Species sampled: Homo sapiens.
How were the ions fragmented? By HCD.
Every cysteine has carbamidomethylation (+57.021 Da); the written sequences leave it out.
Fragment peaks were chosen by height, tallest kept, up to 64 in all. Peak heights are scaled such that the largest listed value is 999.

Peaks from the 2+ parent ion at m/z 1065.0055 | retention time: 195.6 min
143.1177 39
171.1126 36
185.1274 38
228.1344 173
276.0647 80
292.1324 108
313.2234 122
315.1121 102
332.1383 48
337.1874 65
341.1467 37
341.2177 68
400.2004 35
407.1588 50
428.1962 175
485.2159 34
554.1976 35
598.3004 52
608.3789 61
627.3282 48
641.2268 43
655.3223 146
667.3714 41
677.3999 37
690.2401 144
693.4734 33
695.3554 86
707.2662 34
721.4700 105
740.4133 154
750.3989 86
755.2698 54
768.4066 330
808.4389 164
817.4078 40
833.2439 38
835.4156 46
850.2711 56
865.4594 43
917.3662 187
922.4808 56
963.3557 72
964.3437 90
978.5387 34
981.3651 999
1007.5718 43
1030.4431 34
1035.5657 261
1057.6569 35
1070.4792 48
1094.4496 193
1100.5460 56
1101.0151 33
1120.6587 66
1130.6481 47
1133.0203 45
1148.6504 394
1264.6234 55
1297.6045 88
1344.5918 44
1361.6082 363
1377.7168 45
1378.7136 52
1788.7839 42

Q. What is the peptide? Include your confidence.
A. GLGLPGCIPGLLPENSM(ox)DCI [firm, 99%]

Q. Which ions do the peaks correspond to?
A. a2 143.1177, b2 171.1126, b3 228.1344, internal-DC 276.0647, y2 292.1324, a4 313.2234, internal-PGC 315.1121, internal-PEN 341.1467, b4 341.2177, y3 407.1588, internal-LPGC 428.1962, y4 554.1976, a7 627.3282, y5 641.2268, b7 655.3223, internal-PENSM(ox)D 690.2401, a8 740.4133, b8-H2O 750.3989, y6 755.2698, b8 768.4066, b9 865.4594, y8-CH4SO 917.3662, b10 922.4808, y8-H2O 963.3557, y8-NH3 964.3437, y8 981.3651, a11 1007.5718, b11 1035.5657, y9 1094.4496, a12 1120.6587, b12-H2O 1130.6481, b12 1148.6504, y12-CH4SO 1297.6045, y12-NH3 1344.5918, y12 1361.6082, y16 1788.7839

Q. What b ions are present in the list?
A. b2, b3, b4, b7, b8, b9, b10, b11 and b12.

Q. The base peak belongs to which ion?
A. m/z 981.3651 represents y8, namely the last 8 residues (PENSMDCI), charge 1+.